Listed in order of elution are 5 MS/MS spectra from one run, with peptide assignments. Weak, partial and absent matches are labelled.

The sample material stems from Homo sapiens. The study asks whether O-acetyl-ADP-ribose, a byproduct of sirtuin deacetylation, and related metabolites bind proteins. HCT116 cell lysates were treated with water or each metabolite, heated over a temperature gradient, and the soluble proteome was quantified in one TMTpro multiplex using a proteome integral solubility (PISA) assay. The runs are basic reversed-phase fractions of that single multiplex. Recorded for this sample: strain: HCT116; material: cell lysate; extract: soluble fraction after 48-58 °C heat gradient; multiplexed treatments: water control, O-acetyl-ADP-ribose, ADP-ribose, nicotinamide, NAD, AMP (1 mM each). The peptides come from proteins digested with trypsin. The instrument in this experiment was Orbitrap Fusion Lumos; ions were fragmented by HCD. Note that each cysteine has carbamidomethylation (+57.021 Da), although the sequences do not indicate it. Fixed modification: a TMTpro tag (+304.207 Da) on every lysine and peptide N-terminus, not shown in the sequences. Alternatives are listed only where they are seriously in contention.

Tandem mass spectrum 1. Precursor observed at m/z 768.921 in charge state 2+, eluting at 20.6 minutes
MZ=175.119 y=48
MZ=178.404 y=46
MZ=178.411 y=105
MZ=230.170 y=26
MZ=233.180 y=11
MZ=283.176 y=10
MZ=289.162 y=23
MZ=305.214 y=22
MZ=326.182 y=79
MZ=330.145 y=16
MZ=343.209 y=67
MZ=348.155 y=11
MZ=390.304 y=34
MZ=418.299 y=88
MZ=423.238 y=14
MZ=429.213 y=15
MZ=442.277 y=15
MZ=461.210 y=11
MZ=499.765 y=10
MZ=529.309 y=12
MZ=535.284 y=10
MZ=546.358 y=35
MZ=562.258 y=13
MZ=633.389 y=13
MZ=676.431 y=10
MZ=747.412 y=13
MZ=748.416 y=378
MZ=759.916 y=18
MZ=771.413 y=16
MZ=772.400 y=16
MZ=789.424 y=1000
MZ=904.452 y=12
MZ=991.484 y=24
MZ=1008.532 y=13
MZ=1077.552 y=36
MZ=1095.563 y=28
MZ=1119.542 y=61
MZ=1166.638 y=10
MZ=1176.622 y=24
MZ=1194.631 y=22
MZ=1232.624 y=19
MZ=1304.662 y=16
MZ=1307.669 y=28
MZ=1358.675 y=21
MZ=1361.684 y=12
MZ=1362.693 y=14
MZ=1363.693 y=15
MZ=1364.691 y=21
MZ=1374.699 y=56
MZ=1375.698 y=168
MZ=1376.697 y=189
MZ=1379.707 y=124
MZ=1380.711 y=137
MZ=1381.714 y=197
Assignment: LQSDPYSVPAR
How sure: 0.99
Peak annotations:
MZ=175.119 y=48 assignment=y1
MZ=178.404 y=46 assignment=none
MZ=178.411 y=105 assignment=none
MZ=230.170 y=26 assignment=none
MZ=233.180 y=11 assignment=none
MZ=283.176 y=10 assignment=none
MZ=289.162 y=23 assignment=none
MZ=305.214 y=22 assignment=cleaved tag
MZ=326.182 y=79 assignment=y3-NH3
MZ=330.145 y=16 assignment=int PYS-H2O
MZ=343.209 y=67 assignment=y3
MZ=348.155 y=11 assignment=int PYS
MZ=390.304 y=34 assignment=a1
MZ=418.299 y=88 assignment=b1
MZ=423.238 y=14 assignment=none
MZ=429.213 y=15 assignment=none
MZ=442.277 y=15 assignment=y4
MZ=461.210 y=11 assignment=none
MZ=499.765 y=10 assignment=none
MZ=529.309 y=12 assignment=y5
MZ=535.284 y=10 assignment=none
MZ=546.358 y=35 assignment=b2
MZ=562.258 y=13 assignment=none
MZ=633.389 y=13 assignment=b3
MZ=676.431 y=10 assignment=none
MZ=747.412 y=13 assignment=none
MZ=748.416 y=378 assignment=b4
MZ=759.916 y=18 assignment=prec-H2O 2+
MZ=771.413 y=16 assignment=y7-H2O
MZ=772.400 y=16 assignment=y7-NH3
MZ=789.424 y=1000 assignment=y7
MZ=904.452 y=12 assignment=y8
MZ=991.484 y=24 assignment=y9
MZ=1008.532 y=13 assignment=b6
MZ=1077.552 y=36 assignment=b7-H2O
MZ=1095.563 y=28 assignment=b7
MZ=1119.542 y=61 assignment=y10
MZ=1166.638 y=10 assignment=a8
MZ=1176.622 y=24 assignment=b8-H2O
MZ=1194.631 y=22 assignment=b8
MZ=1232.624 y=19 assignment=none
MZ=1304.662 y=16 assignment=none
MZ=1307.669 y=28 assignment=none
MZ=1358.675 y=21 assignment=none
MZ=1361.684 y=12 assignment=none
MZ=1362.693 y=14 assignment=none
MZ=1363.693 y=15 assignment=none
MZ=1364.691 y=21 assignment=none
MZ=1374.699 y=56 assignment=none
MZ=1375.698 y=168 assignment=none
MZ=1376.697 y=189 assignment=none
MZ=1379.707 y=124 assignment=none
MZ=1380.711 y=137 assignment=none
MZ=1381.714 y=197 assignment=none

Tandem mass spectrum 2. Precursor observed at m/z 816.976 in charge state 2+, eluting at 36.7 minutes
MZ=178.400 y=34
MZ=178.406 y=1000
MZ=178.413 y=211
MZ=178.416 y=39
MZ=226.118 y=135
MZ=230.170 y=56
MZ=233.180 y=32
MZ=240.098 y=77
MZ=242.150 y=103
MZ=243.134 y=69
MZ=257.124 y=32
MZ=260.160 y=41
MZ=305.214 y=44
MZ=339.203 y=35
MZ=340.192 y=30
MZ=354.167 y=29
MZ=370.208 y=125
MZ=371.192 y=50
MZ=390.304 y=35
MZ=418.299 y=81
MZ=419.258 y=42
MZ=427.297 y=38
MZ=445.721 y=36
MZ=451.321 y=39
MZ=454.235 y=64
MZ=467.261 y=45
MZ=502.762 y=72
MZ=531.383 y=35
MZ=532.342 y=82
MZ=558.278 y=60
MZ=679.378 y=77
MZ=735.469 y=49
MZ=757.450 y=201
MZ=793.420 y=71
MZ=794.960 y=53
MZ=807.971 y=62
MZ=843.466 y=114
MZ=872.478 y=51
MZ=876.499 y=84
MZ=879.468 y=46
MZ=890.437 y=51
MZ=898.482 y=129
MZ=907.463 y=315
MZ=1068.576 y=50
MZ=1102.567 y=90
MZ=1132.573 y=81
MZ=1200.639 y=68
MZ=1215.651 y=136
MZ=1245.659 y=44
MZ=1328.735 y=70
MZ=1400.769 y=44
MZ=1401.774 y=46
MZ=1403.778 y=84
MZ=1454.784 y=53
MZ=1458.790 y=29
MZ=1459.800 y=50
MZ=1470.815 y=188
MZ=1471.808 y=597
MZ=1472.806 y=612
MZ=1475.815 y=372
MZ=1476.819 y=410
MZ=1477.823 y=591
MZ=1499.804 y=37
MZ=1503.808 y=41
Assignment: LITEDVQGK and a sodium ion in place of a proton (+21.982 Da), position not fixed by the fragments
How sure: 0.40
Peak annotations:
MZ=178.400 y=34 assignment=none
MZ=178.406 y=1000 assignment=none
MZ=178.413 y=211 assignment=none
MZ=178.416 y=39 assignment=none
MZ=226.118 y=135 assignment=none
MZ=230.170 y=56 assignment=none
MZ=233.180 y=32 assignment=none
MZ=240.098 y=77 assignment=none
MZ=242.150 y=103 assignment=none
MZ=243.134 y=69 assignment=none
MZ=257.124 y=32 assignment=none
MZ=260.160 y=41 assignment=none
MZ=305.214 y=44 assignment=cleaved tag
MZ=339.203 y=35 assignment=none
MZ=340.192 y=30 assignment=none
MZ=354.167 y=29 assignment=none
MZ=370.208 y=125 assignment=none
MZ=371.192 y=50 assignment=none
MZ=390.304 y=35 assignment=a1
MZ=418.299 y=81 assignment=b1
MZ=419.258 y=42 assignment=none
MZ=427.297 y=38 assignment=none
MZ=445.721 y=36 assignment=none
MZ=451.321 y=39 assignment=y1
MZ=454.235 y=64 assignment=none
MZ=467.261 y=45 assignment=none
MZ=502.762 y=72 assignment=none
MZ=531.383 y=35 assignment=b2
MZ=532.342 y=82 assignment=none
MZ=558.278 y=60 assignment=none
MZ=679.378 y=77 assignment=none
MZ=735.469 y=49 assignment=y4
MZ=757.450 y=201 assignment=none
MZ=793.420 y=71 assignment=none
MZ=794.960 y=53 assignment=none
MZ=807.971 y=62 assignment=prec-H2O 2+
MZ=843.466 y=114 assignment=none
MZ=872.478 y=51 assignment=y5
MZ=876.499 y=84 assignment=none
MZ=879.468 y=46 assignment=none
MZ=890.437 y=51 assignment=none
MZ=898.482 y=129 assignment=b5
MZ=907.463 y=315 assignment=none
MZ=1068.576 y=50 assignment=none
MZ=1102.567 y=90 assignment=y7
MZ=1132.573 y=81 assignment=none
MZ=1200.639 y=68 assignment=none
MZ=1215.651 y=136 assignment=y8
MZ=1245.659 y=44 assignment=none
MZ=1328.735 y=70 assignment=none
MZ=1400.769 y=44 assignment=none
MZ=1401.774 y=46 assignment=none
MZ=1403.778 y=84 assignment=none
MZ=1454.784 y=53 assignment=none
MZ=1458.790 y=29 assignment=none
MZ=1459.800 y=50 assignment=none
MZ=1470.815 y=188 assignment=none
MZ=1471.808 y=597 assignment=none
MZ=1472.806 y=612 assignment=none
MZ=1475.815 y=372 assignment=none
MZ=1476.819 y=410 assignment=none
MZ=1477.823 y=591 assignment=none
MZ=1499.804 y=37 assignment=none
MZ=1503.808 y=41 assignment=none

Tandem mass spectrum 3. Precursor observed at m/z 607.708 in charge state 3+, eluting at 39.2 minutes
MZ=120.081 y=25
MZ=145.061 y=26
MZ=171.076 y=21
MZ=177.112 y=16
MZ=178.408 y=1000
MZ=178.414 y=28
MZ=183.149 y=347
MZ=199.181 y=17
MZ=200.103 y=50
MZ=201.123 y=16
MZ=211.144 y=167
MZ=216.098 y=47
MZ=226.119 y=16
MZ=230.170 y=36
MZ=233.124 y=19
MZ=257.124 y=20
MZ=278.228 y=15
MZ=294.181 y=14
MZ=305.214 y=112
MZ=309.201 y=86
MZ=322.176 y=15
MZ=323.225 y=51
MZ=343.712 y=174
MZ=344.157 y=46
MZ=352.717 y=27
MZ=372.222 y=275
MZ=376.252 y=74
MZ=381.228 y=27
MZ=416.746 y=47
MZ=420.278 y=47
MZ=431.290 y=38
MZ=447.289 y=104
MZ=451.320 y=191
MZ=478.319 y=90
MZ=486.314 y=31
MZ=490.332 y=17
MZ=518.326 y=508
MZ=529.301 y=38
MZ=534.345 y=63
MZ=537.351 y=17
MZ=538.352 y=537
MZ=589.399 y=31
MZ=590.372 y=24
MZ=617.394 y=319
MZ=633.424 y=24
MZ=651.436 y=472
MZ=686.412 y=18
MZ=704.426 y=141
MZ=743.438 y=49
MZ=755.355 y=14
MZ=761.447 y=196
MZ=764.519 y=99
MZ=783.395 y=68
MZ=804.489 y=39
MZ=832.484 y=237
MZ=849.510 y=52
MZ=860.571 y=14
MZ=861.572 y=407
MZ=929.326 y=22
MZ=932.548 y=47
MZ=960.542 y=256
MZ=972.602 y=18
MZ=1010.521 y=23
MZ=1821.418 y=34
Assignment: AAAVSGAQPILSK
How sure: 0.99
Peak annotations:
MZ=120.081 y=25 assignment=none
MZ=145.061 y=26 assignment=int SG
MZ=171.076 y=21 assignment=none
MZ=177.112 y=16 assignment=none
MZ=178.408 y=1000 assignment=none
MZ=178.414 y=28 assignment=none
MZ=183.149 y=347 assignment=int PI-CO
MZ=199.181 y=17 assignment=none
MZ=200.103 y=50 assignment=int AQ
MZ=201.123 y=16 assignment=int LS
MZ=211.144 y=167 assignment=int PI
MZ=216.098 y=47 assignment=int SGA
MZ=226.119 y=16 assignment=int QP
MZ=230.170 y=36 assignment=none
MZ=233.124 y=19 assignment=none
MZ=257.124 y=20 assignment=int GAQ
MZ=278.228 y=15 assignment=none
MZ=294.181 y=14 assignment=none
MZ=305.214 y=112 assignment=cleaved tag
MZ=309.201 y=86 assignment=none
MZ=322.176 y=15 assignment=none
MZ=323.225 y=51 assignment=none
MZ=343.712 y=174 assignment=none
MZ=344.157 y=46 assignment=int SGAQ
MZ=352.717 y=27 assignment=none
MZ=372.222 y=275 assignment=none
MZ=376.252 y=74 assignment=b1
MZ=381.228 y=27 assignment=none
MZ=416.746 y=47 assignment=none
MZ=420.278 y=47 assignment=none
MZ=431.290 y=38 assignment=y5 2+
MZ=447.289 y=104 assignment=b2
MZ=451.320 y=191 assignment=y1
MZ=478.319 y=90 assignment=none
MZ=486.314 y=31 assignment=y6-H2O 2+
MZ=490.332 y=17 assignment=a3
MZ=518.326 y=508 assignment=b3
MZ=529.301 y=38 assignment=none
MZ=534.345 y=63 assignment=none
MZ=537.351 y=17 assignment=none
MZ=538.352 y=537 assignment=y2
MZ=589.399 y=31 assignment=a4
MZ=590.372 y=24 assignment=none
MZ=617.394 y=319 assignment=b4
MZ=633.424 y=24 assignment=y3-H2O
MZ=651.436 y=472 assignment=y3
MZ=686.412 y=18 assignment=b5-H2O
MZ=704.426 y=141 assignment=b5
MZ=743.438 y=49 assignment=b6-H2O
MZ=755.355 y=14 assignment=none
MZ=761.447 y=196 assignment=b6
MZ=764.519 y=99 assignment=y4
MZ=783.395 y=68 assignment=none
MZ=804.489 y=39 assignment=a7
MZ=832.484 y=237 assignment=b7
MZ=849.510 y=52 assignment=none
MZ=860.571 y=14 assignment=none
MZ=861.572 y=407 assignment=y5
MZ=929.326 y=22 assignment=none
MZ=932.548 y=47 assignment=a8
MZ=960.542 y=256 assignment=b8
MZ=972.602 y=18 assignment=y6-NH3
MZ=1010.521 y=23 assignment=none
MZ=1821.418 y=34 assignment=none

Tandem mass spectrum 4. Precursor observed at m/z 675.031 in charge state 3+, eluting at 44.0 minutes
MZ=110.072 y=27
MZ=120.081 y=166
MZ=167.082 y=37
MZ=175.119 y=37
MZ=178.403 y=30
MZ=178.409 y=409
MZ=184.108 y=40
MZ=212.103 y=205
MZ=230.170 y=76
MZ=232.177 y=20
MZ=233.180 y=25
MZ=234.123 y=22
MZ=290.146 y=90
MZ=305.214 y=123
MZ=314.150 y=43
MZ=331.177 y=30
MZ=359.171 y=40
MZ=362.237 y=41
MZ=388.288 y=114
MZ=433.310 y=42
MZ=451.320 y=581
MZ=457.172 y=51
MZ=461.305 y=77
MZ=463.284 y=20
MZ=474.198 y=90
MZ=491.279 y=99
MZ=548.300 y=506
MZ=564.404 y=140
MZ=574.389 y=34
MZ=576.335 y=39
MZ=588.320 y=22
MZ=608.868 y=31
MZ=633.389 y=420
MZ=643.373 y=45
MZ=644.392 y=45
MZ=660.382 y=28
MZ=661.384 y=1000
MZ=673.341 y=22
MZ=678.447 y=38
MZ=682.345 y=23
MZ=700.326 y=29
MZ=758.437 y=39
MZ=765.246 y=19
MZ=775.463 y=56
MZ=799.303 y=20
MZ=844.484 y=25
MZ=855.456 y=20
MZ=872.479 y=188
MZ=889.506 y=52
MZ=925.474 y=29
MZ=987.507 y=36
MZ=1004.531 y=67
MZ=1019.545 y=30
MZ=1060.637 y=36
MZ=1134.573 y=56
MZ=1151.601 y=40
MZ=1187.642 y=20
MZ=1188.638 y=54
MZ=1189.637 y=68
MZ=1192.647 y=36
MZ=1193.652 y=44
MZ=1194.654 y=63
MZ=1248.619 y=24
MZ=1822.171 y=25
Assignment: GEGLPNFDNN[-17.0265]NIK
How sure: 0.40
Not ruled out: GEGLPNFDNNN[-17.0265]IK 0.20; GEGLPNFDN[-17.0265]NNIK 0.15
Same sequence; the site is what is uncertain.
Peak annotations for the first candidate:
MZ=110.072 y=27 assignment=none
MZ=120.081 y=166 assignment=Imm-F
MZ=167.082 y=37 assignment=none
MZ=175.119 y=37 assignment=none
MZ=178.403 y=30 assignment=none
MZ=178.409 y=409 assignment=none
MZ=184.108 y=40 assignment=int PN-CO
MZ=212.103 y=205 assignment=int PN
MZ=230.170 y=76 assignment=none
MZ=232.177 y=20 assignment=none
MZ=233.180 y=25 assignment=none
MZ=234.123 y=22 assignment=none
MZ=290.146 y=90 assignment=none
MZ=305.214 y=123 assignment=cleaved tag
MZ=314.150 y=43 assignment=none
MZ=331.177 y=30 assignment=none
MZ=359.171 y=40 assignment=int PNF
MZ=362.237 y=41 assignment=b1
MZ=388.288 y=114 assignment=none
MZ=433.310 y=42 assignment=y1-H2O
MZ=451.320 y=581 assignment=y1
MZ=457.172 y=51 assignment=none
MZ=461.305 y=77 assignment=none
MZ=463.284 y=20 assignment=a2
MZ=474.198 y=90 assignment=int PNFD
MZ=491.279 y=99 assignment=b2
MZ=548.300 y=506 assignment=b3
MZ=564.404 y=140 assignment=y2
MZ=574.389 y=34 assignment=none
MZ=576.335 y=39 assignment=none
MZ=588.320 y=22 assignment=none
MZ=608.868 y=31 assignment=none
MZ=633.389 y=420 assignment=a4
MZ=643.373 y=45 assignment=b4-H2O
MZ=644.392 y=45 assignment=none
MZ=660.382 y=28 assignment=none
MZ=661.384 y=1000 assignment=b4
MZ=673.341 y=22 assignment=y9-NH3 2+
MZ=678.447 y=38 assignment=y3
MZ=682.345 y=23 assignment=none
MZ=700.326 y=29 assignment=none
MZ=758.437 y=39 assignment=b5
MZ=765.246 y=19 assignment=none
MZ=775.463 y=56 assignment=y4
MZ=799.303 y=20 assignment=none
MZ=844.484 y=25 assignment=a6
MZ=855.456 y=20 assignment=b6-NH3
MZ=872.479 y=188 assignment=b6
MZ=889.506 y=52 assignment=y5
MZ=925.474 y=29 assignment=none
MZ=987.507 y=36 assignment=y6-NH3
MZ=1004.531 y=67 assignment=y6
MZ=1019.545 y=30 assignment=b7
MZ=1060.637 y=36 assignment=none
MZ=1134.573 y=56 assignment=b8
MZ=1151.601 y=40 assignment=y7
MZ=1187.642 y=20 assignment=none
MZ=1188.638 y=54 assignment=none
MZ=1189.637 y=68 assignment=none
MZ=1192.647 y=36 assignment=none
MZ=1193.652 y=44 assignment=none
MZ=1194.654 y=63 assignment=none
MZ=1248.619 y=24 assignment=b9
MZ=1822.171 y=25 assignment=none

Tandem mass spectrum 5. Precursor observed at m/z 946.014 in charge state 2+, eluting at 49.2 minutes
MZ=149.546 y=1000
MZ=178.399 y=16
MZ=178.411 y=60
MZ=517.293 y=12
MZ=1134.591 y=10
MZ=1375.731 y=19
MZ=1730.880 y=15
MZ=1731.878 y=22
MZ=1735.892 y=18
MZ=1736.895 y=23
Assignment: PDQIGIITPYEGQR
How sure: 0.60
Peak annotations:
MZ=149.546 y=1000 assignment=none
MZ=178.399 y=16 assignment=none
MZ=178.411 y=60 assignment=none
MZ=517.293 y=12 assignment=b2
MZ=1134.591 y=10 assignment=none
MZ=1375.731 y=19 assignment=none
MZ=1730.880 y=15 assignment=none
MZ=1731.878 y=22 assignment=none
MZ=1735.892 y=18 assignment=none
MZ=1736.895 y=23 assignment=none